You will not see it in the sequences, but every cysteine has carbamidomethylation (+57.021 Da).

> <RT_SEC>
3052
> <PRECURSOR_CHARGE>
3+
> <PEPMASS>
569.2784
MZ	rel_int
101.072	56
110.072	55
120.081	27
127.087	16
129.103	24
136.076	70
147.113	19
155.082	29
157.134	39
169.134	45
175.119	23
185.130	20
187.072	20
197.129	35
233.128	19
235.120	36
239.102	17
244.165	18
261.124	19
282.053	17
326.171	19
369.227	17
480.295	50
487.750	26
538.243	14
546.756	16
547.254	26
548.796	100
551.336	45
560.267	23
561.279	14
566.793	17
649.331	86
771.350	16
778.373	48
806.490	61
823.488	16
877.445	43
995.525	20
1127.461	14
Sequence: VN[Deamidated]DIMHTGDEIPHVK - 0.70
Marked peaks: 147.113 is y1 | 480.295 is y4 | 995.525 is y9 | 566.793 is y10++ | 129.103 is y1-H2O | 877.445 is y8-NH3 | 771.350 is b14-H2O++ | 110.072 is immonium H

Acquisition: Proteins were digested with trypsin. Setup: Q Exactive HF, HCD.